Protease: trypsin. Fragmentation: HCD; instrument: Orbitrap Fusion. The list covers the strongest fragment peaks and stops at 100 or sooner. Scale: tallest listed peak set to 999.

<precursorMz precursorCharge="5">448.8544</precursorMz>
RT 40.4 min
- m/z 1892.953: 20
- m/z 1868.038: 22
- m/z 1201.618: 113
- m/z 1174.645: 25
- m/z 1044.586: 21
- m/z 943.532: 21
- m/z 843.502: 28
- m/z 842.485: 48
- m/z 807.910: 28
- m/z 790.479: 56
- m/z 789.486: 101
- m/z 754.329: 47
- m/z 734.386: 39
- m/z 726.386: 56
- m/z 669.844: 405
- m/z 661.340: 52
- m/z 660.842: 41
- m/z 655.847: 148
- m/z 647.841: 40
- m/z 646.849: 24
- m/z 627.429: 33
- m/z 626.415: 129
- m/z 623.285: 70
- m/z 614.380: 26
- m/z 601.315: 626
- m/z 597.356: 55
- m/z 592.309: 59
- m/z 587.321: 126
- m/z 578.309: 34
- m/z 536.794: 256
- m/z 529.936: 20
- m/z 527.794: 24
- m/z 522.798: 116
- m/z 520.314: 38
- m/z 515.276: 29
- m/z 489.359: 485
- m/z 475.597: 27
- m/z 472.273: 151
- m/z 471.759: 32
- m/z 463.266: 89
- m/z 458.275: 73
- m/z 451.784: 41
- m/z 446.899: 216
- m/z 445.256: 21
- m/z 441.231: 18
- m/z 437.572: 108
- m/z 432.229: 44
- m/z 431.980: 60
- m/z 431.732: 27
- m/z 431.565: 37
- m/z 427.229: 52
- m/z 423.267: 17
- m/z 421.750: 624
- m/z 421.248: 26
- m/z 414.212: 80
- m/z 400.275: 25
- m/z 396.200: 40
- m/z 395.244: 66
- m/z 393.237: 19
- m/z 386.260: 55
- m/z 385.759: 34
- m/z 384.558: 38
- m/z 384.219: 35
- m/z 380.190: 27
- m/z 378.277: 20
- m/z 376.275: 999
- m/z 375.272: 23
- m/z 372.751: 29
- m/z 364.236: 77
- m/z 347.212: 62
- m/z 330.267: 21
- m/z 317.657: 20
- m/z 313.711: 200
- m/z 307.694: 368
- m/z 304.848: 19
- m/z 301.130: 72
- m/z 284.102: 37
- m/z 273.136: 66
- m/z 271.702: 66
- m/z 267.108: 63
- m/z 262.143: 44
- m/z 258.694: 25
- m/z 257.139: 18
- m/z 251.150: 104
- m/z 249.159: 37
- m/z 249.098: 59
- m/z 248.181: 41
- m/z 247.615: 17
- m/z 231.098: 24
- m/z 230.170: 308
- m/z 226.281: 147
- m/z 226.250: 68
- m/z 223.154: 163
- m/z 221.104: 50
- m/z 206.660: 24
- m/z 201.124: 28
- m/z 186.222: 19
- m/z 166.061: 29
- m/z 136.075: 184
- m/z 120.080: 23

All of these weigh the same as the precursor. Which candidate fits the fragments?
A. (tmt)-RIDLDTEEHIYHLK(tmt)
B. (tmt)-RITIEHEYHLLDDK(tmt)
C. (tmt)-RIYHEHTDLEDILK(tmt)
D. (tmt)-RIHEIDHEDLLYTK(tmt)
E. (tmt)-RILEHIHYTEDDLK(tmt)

Answer: A
Matched b and y ions per candidate: 23 for A, 1 for B, 2 for C, 1 for D and 2 for E.

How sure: near certain
Annotation: 376.28 = y1, 601.32 = b8^2+, 421.75 = b5^2+, 489.36 = y2, 669.84 = b9^2+, 307.69 = b3^2+, 230.17 = intact tag, 536.79 = b7^2+, 446.90 = b9^3+, 313.71 = y3^2+, 136.08 = Imm-Y, 223.15 = int HI-CO, 472.27 = b6^2+, 626.42 = y3, 1201.62 = b8, 251.15 = int HI, 789.49 = y4, 463.27 = b6-H2O^2+, 414.21 = int HIY, 364.24 = b4^2+, 301.13 = int YH, 395.24 = y4^2+, 273.14 = int YH-CO, 267.11 = int EH, 347.21 = y6^3+, 249.10 = int EH-H2O, 592.31 = b8-H2O^2+, 726.39 = b10^2+, 597.36 = b3-NH3, 661.34 = b9-H2O^2+ isotope, 842.49 = b5, 451.78 = y5^2+, 660.84 = b9-H2O^2+, 520.31 = y6^2+, 807.91 = b11^2+, 380.19 = int EHI, 614.38 = b3, 527.79 = b7-H2O^2+, 231.10 = int TE, 445.26 = prec-H2O^5+, 943.53 = b6